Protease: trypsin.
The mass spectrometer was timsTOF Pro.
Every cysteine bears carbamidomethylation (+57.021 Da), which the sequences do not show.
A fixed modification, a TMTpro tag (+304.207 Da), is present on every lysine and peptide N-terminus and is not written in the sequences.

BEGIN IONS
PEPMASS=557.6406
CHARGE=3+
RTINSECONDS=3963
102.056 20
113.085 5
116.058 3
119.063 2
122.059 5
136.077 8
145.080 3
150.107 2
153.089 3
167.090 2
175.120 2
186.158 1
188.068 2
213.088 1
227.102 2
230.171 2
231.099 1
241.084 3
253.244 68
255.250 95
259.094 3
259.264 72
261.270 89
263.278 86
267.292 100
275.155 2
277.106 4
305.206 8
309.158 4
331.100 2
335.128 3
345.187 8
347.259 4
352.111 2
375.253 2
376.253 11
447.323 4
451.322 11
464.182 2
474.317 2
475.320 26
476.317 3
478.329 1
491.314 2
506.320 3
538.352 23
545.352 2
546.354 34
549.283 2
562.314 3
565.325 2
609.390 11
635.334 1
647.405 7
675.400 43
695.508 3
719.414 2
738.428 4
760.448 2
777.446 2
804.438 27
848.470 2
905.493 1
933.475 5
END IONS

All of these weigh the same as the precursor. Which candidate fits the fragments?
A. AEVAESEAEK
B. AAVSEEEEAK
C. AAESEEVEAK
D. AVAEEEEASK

Result: D, AVAEEEEASK. The b and y ions that match come to 4 for A, 3 for B, 2 for C and 10 for D.

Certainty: high, 99%
Explained peaks:
- 102.06: immonium E
- 376.25: b1
- 447.32: a2
- 451.32: y1
- 475.32: b2
- 538.35: y2
- 546.35: b3
- 609.39: y3
- 647.41: a4
- 675.40: b4
- 738.43: y4
- 804.44: b5
- 905.49: a6
- 933.48: b6